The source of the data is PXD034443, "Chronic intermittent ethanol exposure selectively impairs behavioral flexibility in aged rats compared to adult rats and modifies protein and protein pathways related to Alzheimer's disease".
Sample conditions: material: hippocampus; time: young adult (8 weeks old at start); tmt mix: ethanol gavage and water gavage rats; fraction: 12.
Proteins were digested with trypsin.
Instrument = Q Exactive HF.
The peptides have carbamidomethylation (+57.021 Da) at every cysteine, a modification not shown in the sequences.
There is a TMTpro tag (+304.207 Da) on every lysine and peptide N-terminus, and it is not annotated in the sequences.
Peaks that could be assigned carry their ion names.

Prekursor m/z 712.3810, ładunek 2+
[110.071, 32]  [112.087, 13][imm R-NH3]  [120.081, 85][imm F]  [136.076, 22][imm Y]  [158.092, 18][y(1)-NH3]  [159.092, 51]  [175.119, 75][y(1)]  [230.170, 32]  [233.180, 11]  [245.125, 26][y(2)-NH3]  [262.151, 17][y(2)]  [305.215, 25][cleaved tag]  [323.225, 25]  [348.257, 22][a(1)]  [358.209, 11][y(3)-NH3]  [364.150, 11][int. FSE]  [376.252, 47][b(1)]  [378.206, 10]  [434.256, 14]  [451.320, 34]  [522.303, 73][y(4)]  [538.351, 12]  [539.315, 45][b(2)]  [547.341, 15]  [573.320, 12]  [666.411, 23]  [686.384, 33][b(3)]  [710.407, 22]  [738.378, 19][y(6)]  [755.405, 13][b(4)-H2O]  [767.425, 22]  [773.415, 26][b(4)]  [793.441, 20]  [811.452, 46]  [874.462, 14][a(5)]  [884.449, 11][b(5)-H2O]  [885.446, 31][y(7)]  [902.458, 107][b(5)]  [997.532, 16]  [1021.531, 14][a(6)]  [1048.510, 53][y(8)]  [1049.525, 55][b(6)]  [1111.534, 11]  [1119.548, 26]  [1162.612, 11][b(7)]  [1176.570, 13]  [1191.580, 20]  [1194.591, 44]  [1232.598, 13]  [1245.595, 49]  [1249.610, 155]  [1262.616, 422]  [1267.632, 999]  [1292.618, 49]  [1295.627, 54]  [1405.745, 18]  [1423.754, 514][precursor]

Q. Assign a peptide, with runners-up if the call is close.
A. AYFSEFLSR
Confidence in the match: 99%
Other contenders: none found

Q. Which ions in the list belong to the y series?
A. y1, y2, y4, y6, y7 and y8.